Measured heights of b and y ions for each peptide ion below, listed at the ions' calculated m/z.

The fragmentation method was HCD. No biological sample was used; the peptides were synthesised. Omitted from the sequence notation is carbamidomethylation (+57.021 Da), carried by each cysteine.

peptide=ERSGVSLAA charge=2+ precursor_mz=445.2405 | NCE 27
161.092 34 y2
274.176 1 y3
308.656 3 b6(2+)
365.198 7 b7(2+)
400.717 4 b8(2+)
529.273 6 b5
616.305 38 b6
729.389 100 b7
800.426 16 b8

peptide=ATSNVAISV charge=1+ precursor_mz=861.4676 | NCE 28
173.092 7 b2
205.118 7 y2
318.202 3 y3
374.167 25 b4
389.239 3 y4
473.235 97 b5
488.308 2 y5
544.273 100 b6
657.357 60 b7
744.389 12 b8

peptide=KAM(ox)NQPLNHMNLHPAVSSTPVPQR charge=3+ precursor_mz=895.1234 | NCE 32
175.119 5 y1
347.175 2 b3
400.230 8 y3
525.761 4 b9(2+)
569.814 5 y11(2+)
589.276 5 b5
591.281 3 b10(2+)
596.352 10 y5
638.344 6 y12(2+)
648.303 14 b11(2+)
697.399 3 y6
704.845 13 b12(2+)
773.374 19 b13(2+)
784.431 5 y7
799.413 2 b7
817.428 3 y15(2+)
857.419 3 b15(2+)
871.463 16 y8
885.957 6 y16(2+)
913.456 3 b8
942.979 4 y17(2+)
970.532 8 y9
999.521 2 y18(2+)
1041.569 10 y10
1048.047 22 y19(2+)
1050.515 2 b9
1138.621 100 y11
1142.570 2 b21(2+)
1169.098 2 y21(2+)
1275.680 11 y12
1278.134 2 y23(2+)
1295.598 2 b11
1408.682 4 b12
1502.807 4 y14
1545.741 3 b13

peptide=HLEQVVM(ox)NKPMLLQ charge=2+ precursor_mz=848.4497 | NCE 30
147.076 50 y1
251.150 100 b2
260.160 17 y2
373.245 4 y3
380.193 22 b3
508.251 32 b4
601.338 33 y5
607.320 51 b5
662.331 6 b11(2+)
706.388 44 b6
718.873 14 b12(2+)
729.433 12 y6
775.415 21 b13(2+)
843.476 7 y7
853.424 14 b7
967.467 12 b8
990.511 12 y8
1089.579 14 y9
1095.562 14 b9
1188.648 3 y10
1316.707 4 y11
1323.655 6 b11
1445.749 19 y12

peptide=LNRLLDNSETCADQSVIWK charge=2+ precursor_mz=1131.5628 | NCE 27
333.192 100 y2
446.276 40 y3
725.430 80 b6
859.394 40 b15(2+)
1502.690 60 b13
1537.695 40 y13
1816.849 40 b16
1929.933 60 b17

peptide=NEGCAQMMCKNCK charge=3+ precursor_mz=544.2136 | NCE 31
147.113 6 y1
244.093 22 b2
275.144 1 y4(2+)
301.114 4 b3
307.143 8 y2
355.160 3 y5(2+)
420.680 7 y6(2+)
421.186 14 y3
461.145 1 b4
486.200 15 y7(2+)
549.281 8 y4
550.229 22 y8(2+)
585.748 43 y9(2+)
660.241 1 b6
665.763 24 y10(2+)
694.274 100 y11(2+)
709.312 22 y5
758.795 10 y12(2+)
840.352 23 y6
971.393 18 y7
1099.452 7 y8
1170.489 6 y9

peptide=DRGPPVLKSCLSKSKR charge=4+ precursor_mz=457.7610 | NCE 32
175.119 42 y1
195.627 3 y3(2+)
213.608 18 b4(2+)
262.135 60 b5(2+)
272.135 7 b2
303.214 5 y2
311.669 3 b6(2+)
329.157 97 b3
359.732 5 y6(2+)
365.210 7 y9(3+)
390.246 38 y3
402.904 15 y10(3+)
426.210 52 b4
439.747 15 y7(2+)
483.263 68 y8(2+)
518.341 20 y4
523.262 3 b5
547.311 100 y9(2+)
551.975 3 b15(3+)
555.790 8 b10(2+)
603.853 95 y10(2+)
605.373 35 y5
622.331 60 b6
653.387 13 y11(2+)
701.914 8 y12(2+)
718.457 13 y6
735.415 23 b7
878.488 10 y7
965.520 33 y8
1093.615 3 y9

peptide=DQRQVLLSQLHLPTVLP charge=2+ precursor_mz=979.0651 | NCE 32
116.071 3 y1
229.155 3 y2
400.194 2 b3
470.764 1 b8(2+)
526.324 12 y5
528.253 1 b4
534.793 6 b9(2+)
591.336 6 b10(2+)
627.321 4 b5
639.408 2 y6
659.865 100 b11(2+)
716.407 75 b12(2+)
740.405 6 b6
764.933 4 b13(2+)
776.466 1 y7
815.457 23 b14(2+)
853.489 9 b7
864.991 31 b15(2+)
921.533 37 b16(2+)
940.521 3 b8
1068.580 7 b9
1181.664 22 b10
1318.723 10 b11
1431.807 16 b12